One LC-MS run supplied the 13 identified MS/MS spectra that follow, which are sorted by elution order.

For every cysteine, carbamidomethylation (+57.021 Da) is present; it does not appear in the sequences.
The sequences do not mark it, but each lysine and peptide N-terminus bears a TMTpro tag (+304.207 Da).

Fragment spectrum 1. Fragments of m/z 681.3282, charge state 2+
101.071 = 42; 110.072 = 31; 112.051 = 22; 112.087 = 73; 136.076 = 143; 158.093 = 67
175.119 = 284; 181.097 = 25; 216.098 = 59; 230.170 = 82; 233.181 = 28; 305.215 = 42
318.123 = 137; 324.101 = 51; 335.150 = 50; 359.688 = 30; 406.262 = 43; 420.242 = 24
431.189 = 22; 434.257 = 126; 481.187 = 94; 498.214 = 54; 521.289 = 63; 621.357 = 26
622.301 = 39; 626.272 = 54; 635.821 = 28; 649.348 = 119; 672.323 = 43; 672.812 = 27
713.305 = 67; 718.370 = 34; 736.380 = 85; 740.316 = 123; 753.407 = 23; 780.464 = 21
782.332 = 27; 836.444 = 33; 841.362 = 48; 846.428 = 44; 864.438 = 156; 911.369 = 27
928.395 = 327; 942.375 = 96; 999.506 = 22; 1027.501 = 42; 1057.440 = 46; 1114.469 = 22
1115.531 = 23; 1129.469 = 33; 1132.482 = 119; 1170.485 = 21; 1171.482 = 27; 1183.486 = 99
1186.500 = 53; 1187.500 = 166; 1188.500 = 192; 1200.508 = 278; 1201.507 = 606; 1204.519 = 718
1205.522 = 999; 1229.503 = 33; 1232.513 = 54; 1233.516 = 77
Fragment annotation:
ion	m/z
Imm-Q	101.071
Imm-R-NH3	112.087
Imm-Y	136.076
y1-NH3	158.093
y1	175.119
whole tag	305.215
y2-NH3	318.123
y2	335.150
a1	406.262
internal-SQSQ	431.189
b1	434.257
y3-NH3	481.187
y3	498.214
b2	521.289
a3	621.357
y4	626.272
b3	649.348
precursor-H2O++	672.323
precursor-NH3++	672.812
y5	713.305
b4-H2O	718.370
b4	736.380
a5	836.444
y6	841.362
b5-H2O	846.428
b5	864.438
y7-NH3	911.369
y7	928.395
a6	999.506
b6	1027.501
Putative peptide: ESQSQYCR (99%)
Modifications: only the fixed ones
Elemental formula: C49[13C]7H89N15[15N]2O20S
Cleavages seen: 7 of 7
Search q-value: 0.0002
Source protein: Beta-1,3-galactosyl-O-glycosyl-glycoprotein beta-1,6-N-acetylglucosaminyltransferase 3 (GCNT3, O95395)
Location: 46-53
Taxon: Homo sapiens

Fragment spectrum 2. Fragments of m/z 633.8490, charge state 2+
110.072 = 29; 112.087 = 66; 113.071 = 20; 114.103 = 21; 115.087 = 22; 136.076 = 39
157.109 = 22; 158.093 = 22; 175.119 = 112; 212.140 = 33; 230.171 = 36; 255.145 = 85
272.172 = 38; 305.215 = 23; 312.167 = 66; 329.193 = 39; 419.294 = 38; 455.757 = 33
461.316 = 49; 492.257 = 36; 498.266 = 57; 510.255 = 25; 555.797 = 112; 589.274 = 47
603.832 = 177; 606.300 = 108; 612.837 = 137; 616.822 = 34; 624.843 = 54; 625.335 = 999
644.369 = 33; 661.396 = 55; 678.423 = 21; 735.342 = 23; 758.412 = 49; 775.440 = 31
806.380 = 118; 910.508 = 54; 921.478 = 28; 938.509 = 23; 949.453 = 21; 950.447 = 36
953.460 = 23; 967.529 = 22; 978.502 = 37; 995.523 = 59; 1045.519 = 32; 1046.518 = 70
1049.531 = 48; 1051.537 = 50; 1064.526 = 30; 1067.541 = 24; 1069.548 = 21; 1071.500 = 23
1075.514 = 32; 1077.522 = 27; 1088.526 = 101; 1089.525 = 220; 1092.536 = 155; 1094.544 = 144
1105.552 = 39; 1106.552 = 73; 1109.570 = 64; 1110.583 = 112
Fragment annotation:
ion	m/z
Imm-R-NH3	112.087
Imm-Y	136.076
y1-H2O	157.109
y1-NH3	158.093
y1	175.119
y2-NH3	255.145
y2	272.172
whole tag	305.215
y3-NH3	312.167
y3	329.193
b1	461.316
y4	492.257
b6++	498.266
y5-NH3	589.274
y5	606.300
precursor-H2O++	624.843
precursor-NH3++	625.335
b3-NH3	644.369
b3	661.396
y6	735.342
b4-NH3	758.412
b4	775.440
y7	806.380
a5	910.508
b5-NH3	921.478
b5	938.509
a6	967.529
b6-NH3	978.502
b6	995.523
Putative peptide: RAENYGPR (99%)
Modifications: only the fixed ones
Elemental formula: C48[13C]7H88N16[15N]2O16
Cleavages seen: 7 of 7
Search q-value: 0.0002
Source protein: Intracellular hyaluronan-binding protein 4 (HABP4, Q5JVS0)
Location: 384-391
Taxon: Homo sapiens

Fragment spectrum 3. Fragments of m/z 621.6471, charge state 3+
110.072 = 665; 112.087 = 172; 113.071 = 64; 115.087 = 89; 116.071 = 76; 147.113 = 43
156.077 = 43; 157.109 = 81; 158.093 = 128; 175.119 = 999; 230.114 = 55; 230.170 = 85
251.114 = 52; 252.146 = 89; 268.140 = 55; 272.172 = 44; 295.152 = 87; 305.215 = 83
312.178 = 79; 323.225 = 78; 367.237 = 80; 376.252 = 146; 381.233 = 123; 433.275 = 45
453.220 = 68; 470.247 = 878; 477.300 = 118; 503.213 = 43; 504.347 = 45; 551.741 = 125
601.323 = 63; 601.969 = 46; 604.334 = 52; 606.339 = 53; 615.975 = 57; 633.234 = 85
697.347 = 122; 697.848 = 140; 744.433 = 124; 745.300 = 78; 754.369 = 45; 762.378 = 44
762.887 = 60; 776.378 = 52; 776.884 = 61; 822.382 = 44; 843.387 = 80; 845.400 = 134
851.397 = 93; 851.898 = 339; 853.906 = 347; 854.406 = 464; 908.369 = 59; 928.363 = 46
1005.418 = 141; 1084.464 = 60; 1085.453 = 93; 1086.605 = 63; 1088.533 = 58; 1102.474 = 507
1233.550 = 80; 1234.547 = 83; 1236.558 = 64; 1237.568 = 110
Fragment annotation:
ion	m/z
Imm-H	110.072
Imm-R-NH3	112.087
y1-H2O	157.109
y1-NH3	158.093
y1	175.119
internal-TQ	230.114
y2-NH3	295.152
whole tag	305.215
y2	312.178
b1	376.252
b4++	381.233
y4-NH3	453.220
y4	470.247
b2	477.300
y8++	503.213
y9++	551.741
precursor-NH3+++	615.975
internal-PPYCD	633.234
b9++	697.347
b9++ isotope	697.848
b4-NH3	744.433
y6	745.300
b11++	776.378
b11++ isotope	776.884
y7	908.369
y8	1005.418
y9-H2O	1084.464
y9-NH3	1085.453
y9	1102.474
Putative peptide: ATQRPPYCDGTHR (99%)
Modifications: only the fixed ones
Elemental formula: C72[13C]7H124N24[15N]2O24S
Cleavages seen: 9 of 12
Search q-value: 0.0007
Source protein: CDGSH iron-sulfur domain-containing protein 3, mitochondrial (CISD3, P0C7P0)
Location: 102-114
Taxon: Homo sapiens

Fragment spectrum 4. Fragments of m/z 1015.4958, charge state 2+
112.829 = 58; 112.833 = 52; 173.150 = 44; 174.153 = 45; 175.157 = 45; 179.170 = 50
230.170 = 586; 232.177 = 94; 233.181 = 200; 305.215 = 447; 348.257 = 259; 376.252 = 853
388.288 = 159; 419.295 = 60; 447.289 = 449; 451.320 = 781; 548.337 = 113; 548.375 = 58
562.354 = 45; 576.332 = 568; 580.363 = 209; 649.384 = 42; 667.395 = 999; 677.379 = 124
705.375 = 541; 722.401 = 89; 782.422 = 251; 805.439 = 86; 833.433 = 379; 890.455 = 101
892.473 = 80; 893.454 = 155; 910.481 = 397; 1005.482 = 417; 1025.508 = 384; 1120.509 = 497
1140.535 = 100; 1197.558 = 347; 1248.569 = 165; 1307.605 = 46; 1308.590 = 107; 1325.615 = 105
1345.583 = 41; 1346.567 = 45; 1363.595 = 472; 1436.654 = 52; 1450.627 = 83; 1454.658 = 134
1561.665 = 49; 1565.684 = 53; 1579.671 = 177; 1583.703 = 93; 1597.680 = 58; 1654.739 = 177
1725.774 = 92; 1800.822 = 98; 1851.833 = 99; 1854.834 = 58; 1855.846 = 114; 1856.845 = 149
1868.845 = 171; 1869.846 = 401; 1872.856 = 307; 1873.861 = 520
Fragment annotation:
ion	m/z
whole tag	305.215
a1	348.257
b1	376.252
a2	419.295
b2	447.289
y1	451.320
a3	548.337
y2-H2O	562.354
b3	576.332
y2	580.363
y3-H2O	649.384
y3	667.395
a4	677.379
b4	705.375
y4	782.422
a5	805.439
b5	833.433
b6	890.455
y5-H2O	892.473
y5-NH3	893.454
y5	910.481
b7	1005.482
y6	1025.508
b8	1120.509
y7	1140.535
y8	1197.558
b9	1248.569
y9-H2O	1307.605
y9-NH3	1308.590
y9	1325.615
b10-H2O	1345.583
b10-NH3	1346.567
b10	1363.595
y10-H2O	1436.654
b11	1450.627
y10	1454.658
b12-H2O	1561.665
y11-H2O	1565.684
b12	1579.671
y11	1583.703
y12	1654.739
Putative peptide: AAEEQGDDQDSEK (99%)
Modifications: only the fixed ones
Elemental formula: C70[13C]14H134N18[15N]4O35
Cleavages seen: 12 of 12
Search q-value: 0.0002
Source protein: Heterogeneous nuclear ribonucleoprotein U-like protein 2 (HNRNPUL2, Q1KMD3)
Location: 175-187
Taxon: Homo sapiens

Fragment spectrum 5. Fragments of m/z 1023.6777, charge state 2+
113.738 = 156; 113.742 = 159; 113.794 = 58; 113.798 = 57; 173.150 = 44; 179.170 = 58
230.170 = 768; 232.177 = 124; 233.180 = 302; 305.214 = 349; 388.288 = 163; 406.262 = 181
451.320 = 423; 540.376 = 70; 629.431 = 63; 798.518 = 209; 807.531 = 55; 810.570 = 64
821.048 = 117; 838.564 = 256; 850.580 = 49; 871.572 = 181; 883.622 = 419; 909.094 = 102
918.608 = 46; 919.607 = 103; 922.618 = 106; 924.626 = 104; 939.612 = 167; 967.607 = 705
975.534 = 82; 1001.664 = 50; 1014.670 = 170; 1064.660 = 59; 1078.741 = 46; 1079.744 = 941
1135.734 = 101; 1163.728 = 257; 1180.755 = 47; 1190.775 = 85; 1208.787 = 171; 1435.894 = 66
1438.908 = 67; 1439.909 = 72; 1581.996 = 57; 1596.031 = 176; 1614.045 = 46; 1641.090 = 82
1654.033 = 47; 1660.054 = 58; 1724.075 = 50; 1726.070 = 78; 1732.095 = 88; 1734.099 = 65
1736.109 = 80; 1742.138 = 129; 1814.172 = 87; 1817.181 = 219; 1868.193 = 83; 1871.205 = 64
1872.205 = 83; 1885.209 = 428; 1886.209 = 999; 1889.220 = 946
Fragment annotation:
ion	m/z
whole tag	305.214
b1	406.262
y1	451.320
y4++	540.376
internal-PVK	629.431
b6++	798.518
a2	810.570
y6++	821.048
b2	838.564
y2	883.622
a3	939.612
b3	967.607
precursor-H2O++	1014.670
b4	1064.660
y4	1079.744
a5	1135.734
b5	1163.728
y5-H2O	1190.775
y5	1208.787
b6	1596.031
y6	1641.090
Putative peptide: TKEPVKK (99%)
Modifications: only the fixed ones
Elemental formula: C69[13C]28H168N14[15N]8O23
Cleavages seen: 6 of 6
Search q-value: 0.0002
Source protein: Heterogeneous nuclear ribonucleoprotein D0 (HNRNPD, Q14103)
Location: 177-183
Taxon: Homo sapiens

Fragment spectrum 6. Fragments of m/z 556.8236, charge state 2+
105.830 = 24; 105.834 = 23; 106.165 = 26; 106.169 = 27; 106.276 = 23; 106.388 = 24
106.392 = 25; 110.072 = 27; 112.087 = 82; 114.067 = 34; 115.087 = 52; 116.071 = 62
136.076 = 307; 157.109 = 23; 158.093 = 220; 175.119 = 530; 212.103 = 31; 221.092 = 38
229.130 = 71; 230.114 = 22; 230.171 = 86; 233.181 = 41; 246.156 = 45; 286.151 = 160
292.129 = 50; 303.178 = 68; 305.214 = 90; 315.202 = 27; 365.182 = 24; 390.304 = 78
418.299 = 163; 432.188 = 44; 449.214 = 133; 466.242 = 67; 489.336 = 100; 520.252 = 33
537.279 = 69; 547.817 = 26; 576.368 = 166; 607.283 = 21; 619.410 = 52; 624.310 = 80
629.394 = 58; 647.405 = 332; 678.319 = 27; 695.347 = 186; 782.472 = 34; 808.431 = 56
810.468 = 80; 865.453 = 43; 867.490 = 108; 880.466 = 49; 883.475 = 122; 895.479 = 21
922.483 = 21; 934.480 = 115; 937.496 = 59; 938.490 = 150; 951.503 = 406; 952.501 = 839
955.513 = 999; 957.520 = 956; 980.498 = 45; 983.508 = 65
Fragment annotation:
ion	m/z
Imm-R-NH3	112.087
Imm-Y	136.076
y1-H2O	157.109
y1-NH3	158.093
y1	175.119
internal-ASA-H2O	212.103
y2-NH3	229.130
internal-ASA	230.114
y2	246.156
y3-NH3	286.151
internal-AYG	292.129
y3	303.178
whole tag	305.214
a1	390.304
b1	418.299
y4-NH3	449.214
y4	466.242
b2	489.336
y5-NH3	520.252
y5	537.279
precursor-H2O++	547.817
b3	576.368
y6-NH3	607.283
a4	619.410
y6	624.310
b4-H2O	629.394
b4	647.405
y7-NH3	678.319
y7	695.347
a5	782.472
b5	810.468
b6	867.490
Putative peptide: LASAYGAR (99%)
Modifications: only the fixed ones
Elemental formula: C43[13C]7H82N12[15N]2O14
Cleavages seen: 7 of 7
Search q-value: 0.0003
Source protein: Galectin-3-binding protein (LGALS3BP, Q08380)
Location: 230-237
Taxon: Homo sapiens

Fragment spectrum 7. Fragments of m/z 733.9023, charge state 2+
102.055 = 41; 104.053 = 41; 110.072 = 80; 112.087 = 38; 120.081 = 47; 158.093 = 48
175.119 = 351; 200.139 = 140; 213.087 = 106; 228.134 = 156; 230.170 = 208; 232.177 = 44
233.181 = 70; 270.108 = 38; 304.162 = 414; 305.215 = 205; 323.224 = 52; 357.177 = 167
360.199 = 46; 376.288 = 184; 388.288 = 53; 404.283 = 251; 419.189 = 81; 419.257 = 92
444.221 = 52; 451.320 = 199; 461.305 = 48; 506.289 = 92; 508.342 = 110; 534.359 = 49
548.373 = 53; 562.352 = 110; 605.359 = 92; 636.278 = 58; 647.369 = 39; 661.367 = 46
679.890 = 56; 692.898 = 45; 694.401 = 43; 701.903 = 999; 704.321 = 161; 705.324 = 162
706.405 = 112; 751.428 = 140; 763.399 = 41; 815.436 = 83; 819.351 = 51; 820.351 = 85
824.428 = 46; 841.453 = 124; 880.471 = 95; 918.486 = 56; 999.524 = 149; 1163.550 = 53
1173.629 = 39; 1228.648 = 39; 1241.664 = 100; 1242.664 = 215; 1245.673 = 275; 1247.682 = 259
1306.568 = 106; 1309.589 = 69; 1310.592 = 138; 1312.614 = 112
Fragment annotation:
ion	m/z
Imm-M	104.053
Imm-R-NH3	112.087
y1-NH3	158.093
y1	175.119
whole tag	305.215
y3	360.199
a1	376.288
b1	404.283
y4-NH3	444.221
b2	461.305
a3	534.359
b3	562.352
y6	661.367
precursor-CH4SO++	701.903
y8-CH4SO	841.453
y10-CH4SO	999.524
Putative peptide: VGTPM(+15.99)SLTGQR (99%)
Modifications: oxidation on M5
Elemental formula: C55[13C]7H108N16[15N]2O20S
Cleavages seen: 6 of 10
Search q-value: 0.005
Source protein: Transcription initiation factor TFIID subunit 9 (TAF9, Q16594)
Location: 176-186
Taxon: Homo sapiens

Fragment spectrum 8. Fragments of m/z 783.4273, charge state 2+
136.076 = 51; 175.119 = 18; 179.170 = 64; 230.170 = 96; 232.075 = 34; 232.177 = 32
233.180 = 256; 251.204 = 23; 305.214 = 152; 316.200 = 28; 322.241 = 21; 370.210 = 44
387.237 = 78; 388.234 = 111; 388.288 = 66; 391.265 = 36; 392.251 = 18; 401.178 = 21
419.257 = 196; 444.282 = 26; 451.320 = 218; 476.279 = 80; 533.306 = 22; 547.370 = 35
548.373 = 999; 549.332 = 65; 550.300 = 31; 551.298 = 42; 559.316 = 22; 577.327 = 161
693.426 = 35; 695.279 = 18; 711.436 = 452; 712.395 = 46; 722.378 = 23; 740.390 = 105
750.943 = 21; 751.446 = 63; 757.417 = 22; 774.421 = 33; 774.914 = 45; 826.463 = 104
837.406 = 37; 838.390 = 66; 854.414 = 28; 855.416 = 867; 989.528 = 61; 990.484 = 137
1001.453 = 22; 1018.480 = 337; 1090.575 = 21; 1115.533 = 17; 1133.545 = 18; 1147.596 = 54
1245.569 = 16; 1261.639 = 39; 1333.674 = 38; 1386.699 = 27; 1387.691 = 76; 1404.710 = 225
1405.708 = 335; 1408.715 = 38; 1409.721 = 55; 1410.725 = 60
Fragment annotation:
ion	m/z
Imm-Y	136.076
whole tag	305.214
a1	391.265
b1	419.257
y1	451.320
b2	476.279
y2	548.373
a3	549.332
b3-H2O	559.316
b3	577.327
y3-H2O	693.426
y3	711.436
a4	712.395
b4-H2O	722.378
b4	740.390
precursor-H2O++	774.421
precursor-NH3++	774.914
y4	826.463
b5-H2O	837.406
b5-NH3	838.390
b5	855.416
y5	989.528
a6	990.484
b6-NH3	1001.453
b6	1018.480
y6	1090.575
b7	1115.533
y7	1147.596
Putative peptide: NGTYDYPK (99%)
Modifications: only the fixed ones
Elemental formula: C59[13C]14H110N12[15N]4O21
Cleavages seen: 7 of 7
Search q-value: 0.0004

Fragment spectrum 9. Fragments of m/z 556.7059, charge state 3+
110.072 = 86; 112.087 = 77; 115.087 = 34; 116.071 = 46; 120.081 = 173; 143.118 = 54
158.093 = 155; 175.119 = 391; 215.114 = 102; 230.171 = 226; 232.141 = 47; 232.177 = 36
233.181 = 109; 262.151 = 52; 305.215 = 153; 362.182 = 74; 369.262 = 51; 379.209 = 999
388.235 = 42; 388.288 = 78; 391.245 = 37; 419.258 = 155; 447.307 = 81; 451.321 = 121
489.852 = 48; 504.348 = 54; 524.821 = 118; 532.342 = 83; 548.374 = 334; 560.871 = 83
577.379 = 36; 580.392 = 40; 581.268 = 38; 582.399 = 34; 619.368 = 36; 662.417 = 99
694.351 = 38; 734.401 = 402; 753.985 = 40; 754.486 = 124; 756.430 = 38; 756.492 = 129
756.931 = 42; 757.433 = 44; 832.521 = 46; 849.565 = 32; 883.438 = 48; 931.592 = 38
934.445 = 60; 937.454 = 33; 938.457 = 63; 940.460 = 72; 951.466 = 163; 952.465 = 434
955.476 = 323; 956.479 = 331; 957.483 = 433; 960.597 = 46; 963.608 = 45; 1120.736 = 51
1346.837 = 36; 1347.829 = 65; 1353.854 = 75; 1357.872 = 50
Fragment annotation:
ion	m/z
whole tag	305.215
b1++	369.262
b3++	447.307
y1	451.321
y2	548.374
b5++	560.871
y3	662.417
y5	832.521
y6	931.592
b5	1120.736
Putative peptide: KVGINPK (90%)
Modifications: only the fixed ones
Elemental formula: C58[13C]21H137N13[15N]6O18
Cleavages seen: 6 of 6
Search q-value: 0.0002
Source protein: Ceramide glucosyltransferase (UGCG, Q16739)
Location: 118-124
Taxon: Homo sapiens

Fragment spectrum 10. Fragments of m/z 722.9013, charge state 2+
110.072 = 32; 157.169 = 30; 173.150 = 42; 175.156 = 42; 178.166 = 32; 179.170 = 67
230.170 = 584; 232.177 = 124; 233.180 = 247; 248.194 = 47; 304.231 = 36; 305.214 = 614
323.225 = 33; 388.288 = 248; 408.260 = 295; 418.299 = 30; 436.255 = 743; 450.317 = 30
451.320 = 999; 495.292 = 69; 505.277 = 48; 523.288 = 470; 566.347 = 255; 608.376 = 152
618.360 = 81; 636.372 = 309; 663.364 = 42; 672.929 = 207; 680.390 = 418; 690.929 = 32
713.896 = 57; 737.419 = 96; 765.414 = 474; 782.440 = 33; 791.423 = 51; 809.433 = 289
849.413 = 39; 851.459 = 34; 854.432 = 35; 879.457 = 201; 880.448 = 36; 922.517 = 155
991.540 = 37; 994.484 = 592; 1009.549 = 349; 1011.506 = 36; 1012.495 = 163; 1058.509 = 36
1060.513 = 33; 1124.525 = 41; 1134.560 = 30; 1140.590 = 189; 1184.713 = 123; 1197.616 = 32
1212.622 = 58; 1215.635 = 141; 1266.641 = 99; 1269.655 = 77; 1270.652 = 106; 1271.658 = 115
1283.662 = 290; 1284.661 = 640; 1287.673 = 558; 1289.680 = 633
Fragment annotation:
ion	m/z
whole tag	305.214
a1	408.260
b1	436.255
y1	451.320
a2	495.292
y6++	505.277
b2	523.288
y2	566.347
a3	608.376
b3-H2O	618.360
b3	636.372
y3-NH3	663.364
y3	680.390
precursor-H2O++	713.896
a4	737.419
b4	765.414
y4-H2O	791.423
y4	809.433
a5	851.459
b5	879.457
y5	922.517
y6-H2O	991.540
b6	994.484
y6	1009.549
Putative peptide: MSLENDK (99%)
Modifications: only the fixed ones
Elemental formula: C49[13C]14H107N11[15N]4O20S
Cleavages seen: 6 of 6
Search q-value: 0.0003
Source protein: ATP-dependent RNA helicase DHX29 (DHX29, Q7Z478)
Location: 1349-1355
Taxon: Homo sapiens

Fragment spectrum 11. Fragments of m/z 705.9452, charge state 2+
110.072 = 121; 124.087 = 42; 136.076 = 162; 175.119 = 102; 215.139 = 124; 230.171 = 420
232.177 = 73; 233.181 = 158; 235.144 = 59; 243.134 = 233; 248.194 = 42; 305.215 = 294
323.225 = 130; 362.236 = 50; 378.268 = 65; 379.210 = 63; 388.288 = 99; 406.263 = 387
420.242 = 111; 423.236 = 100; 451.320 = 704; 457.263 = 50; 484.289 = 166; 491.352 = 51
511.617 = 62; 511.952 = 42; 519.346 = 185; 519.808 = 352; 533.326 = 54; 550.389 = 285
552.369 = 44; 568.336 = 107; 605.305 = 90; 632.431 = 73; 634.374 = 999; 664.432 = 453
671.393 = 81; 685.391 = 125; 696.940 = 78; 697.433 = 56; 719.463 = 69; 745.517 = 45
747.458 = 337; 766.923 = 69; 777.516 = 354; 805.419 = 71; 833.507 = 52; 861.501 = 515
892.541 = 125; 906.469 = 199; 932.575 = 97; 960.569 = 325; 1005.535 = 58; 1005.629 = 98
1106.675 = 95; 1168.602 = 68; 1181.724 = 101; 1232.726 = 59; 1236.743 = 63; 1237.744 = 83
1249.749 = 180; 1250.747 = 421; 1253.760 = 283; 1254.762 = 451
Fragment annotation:
ion	m/z
whole tag	305.215
a1	378.268
b1	406.263
y1	451.320
a2	491.352
b2	519.346
y2	550.389
b3	634.374
y3	664.432
precursor-H2O++	696.940
precursor-NH3++	697.433
a4	719.463
b4	747.458
y4	777.516
a5	833.507
b5	861.501
y5	892.541
a6	932.575
b6	960.569
y6	1005.629
Putative peptide: TLDINVK (85%)
Modifications: only the fixed ones
Elemental formula: C51[13C]14H113N11[15N]4O18
Cleavages seen: 6 of 6

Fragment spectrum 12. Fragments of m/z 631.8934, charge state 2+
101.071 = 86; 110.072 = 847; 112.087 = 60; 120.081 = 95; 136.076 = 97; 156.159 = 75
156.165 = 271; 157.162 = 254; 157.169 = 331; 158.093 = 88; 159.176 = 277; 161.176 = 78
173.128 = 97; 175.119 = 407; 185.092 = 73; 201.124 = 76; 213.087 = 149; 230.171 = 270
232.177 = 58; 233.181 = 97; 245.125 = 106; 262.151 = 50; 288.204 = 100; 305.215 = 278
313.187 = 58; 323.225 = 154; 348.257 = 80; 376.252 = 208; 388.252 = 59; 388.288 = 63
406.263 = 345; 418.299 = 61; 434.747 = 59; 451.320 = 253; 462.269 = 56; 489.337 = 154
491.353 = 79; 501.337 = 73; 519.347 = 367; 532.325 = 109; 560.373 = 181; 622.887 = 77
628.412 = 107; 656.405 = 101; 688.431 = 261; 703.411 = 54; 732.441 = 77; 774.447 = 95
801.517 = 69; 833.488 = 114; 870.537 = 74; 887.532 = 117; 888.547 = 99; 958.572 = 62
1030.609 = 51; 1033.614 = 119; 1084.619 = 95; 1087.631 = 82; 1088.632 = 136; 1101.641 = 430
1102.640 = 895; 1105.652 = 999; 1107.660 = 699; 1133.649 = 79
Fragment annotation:
ion	m/z
Imm-Q	101.071
Imm-R-NH3	112.087
y1-NH3	158.093
y1	175.119
y2-NH3	245.125
y2	262.151
whole tag	305.215
a1	348.257
b1	376.252
y4	462.269
b2	489.337
b3	560.373
precursor-H2O++	622.887
b4	688.431
y6	703.411
y7	774.447
b5	801.517
b6-H2O	870.537
y8	887.532
b6	888.547
Putative peptide: ALAQLSLSR (99%)
Modifications: only the fixed ones
Elemental formula: C49[13C]7H100N14[15N]2O16
Cleavages seen: 8 of 8
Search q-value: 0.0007
Source protein: Nicotinate phosphoribosyltransferase (NAPRT, Q6XQN6)
Location: 495-503
Taxon: Homo sapiens

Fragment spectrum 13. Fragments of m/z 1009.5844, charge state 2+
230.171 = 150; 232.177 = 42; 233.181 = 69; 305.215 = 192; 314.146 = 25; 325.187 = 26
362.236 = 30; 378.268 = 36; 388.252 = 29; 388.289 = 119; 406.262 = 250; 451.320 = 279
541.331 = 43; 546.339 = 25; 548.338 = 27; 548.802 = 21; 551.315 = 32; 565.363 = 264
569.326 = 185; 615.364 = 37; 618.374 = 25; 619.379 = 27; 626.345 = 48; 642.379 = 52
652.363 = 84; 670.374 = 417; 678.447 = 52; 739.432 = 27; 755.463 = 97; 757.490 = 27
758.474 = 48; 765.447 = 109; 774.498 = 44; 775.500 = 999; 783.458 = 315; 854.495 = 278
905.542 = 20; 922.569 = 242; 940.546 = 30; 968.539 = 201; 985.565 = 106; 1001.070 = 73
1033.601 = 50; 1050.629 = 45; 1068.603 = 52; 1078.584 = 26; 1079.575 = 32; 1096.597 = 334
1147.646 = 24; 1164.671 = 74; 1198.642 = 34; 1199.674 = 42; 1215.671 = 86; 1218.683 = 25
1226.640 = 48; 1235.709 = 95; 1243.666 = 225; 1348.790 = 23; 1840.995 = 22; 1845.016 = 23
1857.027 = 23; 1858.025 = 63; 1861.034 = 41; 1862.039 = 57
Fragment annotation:
ion	m/z
whole tag	305.215
internal-ANQ	314.146
internal-PLN	325.187
a1	378.268
b1	406.262
y1	451.320
a2	541.331
y2-NH3	548.338
b2-H2O	551.315
y2	565.363
b2	569.326
a3	642.379
b3-H2O	652.363
b3	670.374
y3	678.447
a4	755.463
y4-H2O	757.490
y4-NH3	758.474
b4-H2O	765.447
y4	775.500
b4	783.458
b5	854.495
y5-NH3	905.542
y5	922.569
a6	940.546
b6	968.539
precursor-NH3++	1001.070
y6-NH3	1033.601
y6	1050.629
a7	1068.603
b7-H2O	1078.584
b7-NH3	1079.575
b7	1096.597
y7-NH3	1147.646
y7	1164.671
a8	1215.671
y8-NH3	1218.683
b8-NH3	1226.640
y8	1235.709
b8	1243.666
y9	1348.790
Putative peptide: TYTIANQFPLNK (99%)
Modifications: only the fixed ones
Elemental formula: C81[13C]14H150N18[15N]4O25
Cleavages seen: 11 of 11
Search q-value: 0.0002
Source protein: Phenylalanine--tRNA ligase beta subunit (FARSB, Q9NSD9)
Location: 384-395
Taxon: Homo sapiens

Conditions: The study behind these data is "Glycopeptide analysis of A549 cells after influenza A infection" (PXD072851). Experimental condition: organism: Homo sapiens; influenza A virus; strain: A549; material: cells; fraction: F14. Cleavage enzyme: trypsin. Fragmentation by HCD.